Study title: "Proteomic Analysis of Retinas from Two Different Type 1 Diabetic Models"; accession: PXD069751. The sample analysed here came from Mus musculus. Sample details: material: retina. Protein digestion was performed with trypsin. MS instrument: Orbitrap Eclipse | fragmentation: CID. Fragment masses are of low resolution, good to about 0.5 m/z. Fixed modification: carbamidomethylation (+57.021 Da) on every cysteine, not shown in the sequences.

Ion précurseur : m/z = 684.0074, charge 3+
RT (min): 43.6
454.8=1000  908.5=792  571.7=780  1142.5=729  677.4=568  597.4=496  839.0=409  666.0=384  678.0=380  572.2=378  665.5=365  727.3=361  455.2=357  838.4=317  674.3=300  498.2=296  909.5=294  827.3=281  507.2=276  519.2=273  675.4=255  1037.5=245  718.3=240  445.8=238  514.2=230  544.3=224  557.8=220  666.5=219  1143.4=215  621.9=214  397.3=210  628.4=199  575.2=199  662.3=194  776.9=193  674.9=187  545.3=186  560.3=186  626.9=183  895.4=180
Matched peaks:
ion	m/z
y4	397.3
y5 +T	498.2
y6 +V	597.4
y9 +PTI	908.5
y9²⁺	454.8
y10 +E	1037.5
y10²⁺	519.2
b9²⁺	507.2
b10 +E	1142.5
b10²⁺	571.7
b13²⁺ +PTI	727.3
b14²⁺ +V	776.9
b15²⁺ +T	827.3
y9-H2O²⁺	445.8
b13-H2O²⁺	718.3
precursor-H2O³⁺	678.0
y9 isotope	909.5
b10 isotope	1143.4
Peptide: VMDHPGNYVEPTIVTGLAH (confidence 90%)
Calculated monoisotopic mass: 2048.9990 Da
Mass error: +0.7 ppm
Intensity explained: 55%
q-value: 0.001
Observed mass: 2049.000 Da
Peptide ends: one end was not made by the enzyme